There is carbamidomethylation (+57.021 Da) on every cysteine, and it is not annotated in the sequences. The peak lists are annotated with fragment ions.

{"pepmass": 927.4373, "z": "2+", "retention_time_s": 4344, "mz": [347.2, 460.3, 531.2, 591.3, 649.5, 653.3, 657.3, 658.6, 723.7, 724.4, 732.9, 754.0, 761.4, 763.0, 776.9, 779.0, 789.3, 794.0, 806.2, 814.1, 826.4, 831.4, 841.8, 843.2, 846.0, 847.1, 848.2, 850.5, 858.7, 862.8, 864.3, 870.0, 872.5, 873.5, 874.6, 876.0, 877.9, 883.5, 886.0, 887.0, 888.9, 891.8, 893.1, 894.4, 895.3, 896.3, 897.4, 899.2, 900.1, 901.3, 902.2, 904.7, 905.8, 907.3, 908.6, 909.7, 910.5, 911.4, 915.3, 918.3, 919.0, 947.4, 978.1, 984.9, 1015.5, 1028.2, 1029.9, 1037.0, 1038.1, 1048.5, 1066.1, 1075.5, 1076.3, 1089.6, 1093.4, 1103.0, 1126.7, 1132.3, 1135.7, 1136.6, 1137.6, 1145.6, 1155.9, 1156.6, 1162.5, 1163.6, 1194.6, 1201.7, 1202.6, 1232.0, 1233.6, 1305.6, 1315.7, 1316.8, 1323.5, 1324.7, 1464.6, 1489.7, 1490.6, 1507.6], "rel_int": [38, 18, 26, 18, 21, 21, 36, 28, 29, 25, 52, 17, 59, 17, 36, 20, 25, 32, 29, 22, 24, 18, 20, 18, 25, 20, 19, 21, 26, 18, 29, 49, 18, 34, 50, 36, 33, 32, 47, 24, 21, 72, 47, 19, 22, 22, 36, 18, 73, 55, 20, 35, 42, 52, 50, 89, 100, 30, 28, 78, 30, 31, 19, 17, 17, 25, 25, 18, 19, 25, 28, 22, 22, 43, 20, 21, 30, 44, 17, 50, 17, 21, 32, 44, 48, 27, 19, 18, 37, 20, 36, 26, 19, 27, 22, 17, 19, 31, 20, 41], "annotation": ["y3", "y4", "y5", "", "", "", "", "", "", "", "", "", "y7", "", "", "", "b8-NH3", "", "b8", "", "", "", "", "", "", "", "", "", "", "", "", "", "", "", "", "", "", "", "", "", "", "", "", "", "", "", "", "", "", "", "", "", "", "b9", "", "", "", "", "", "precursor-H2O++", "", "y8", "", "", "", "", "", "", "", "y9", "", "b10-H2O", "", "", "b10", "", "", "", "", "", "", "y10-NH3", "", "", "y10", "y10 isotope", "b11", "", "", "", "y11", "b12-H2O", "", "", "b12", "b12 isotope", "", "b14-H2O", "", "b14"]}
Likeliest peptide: ASLYDAANTWTEALN(deam)GR (fairly confident)
PTMs: deamidation on N15 | Calculated mass: 1852.8592 Da | Mass error: +0.5 ppm | Share of listed intensity explained: 23% | Observed mass: 1852.860 Da | Stretches of unproven order: A1-A6, N15-R17

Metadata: Digest: trypsin. The peptide ions were fragmented by CID. Fragment masses are of low resolution, good to about 0.5 m/z.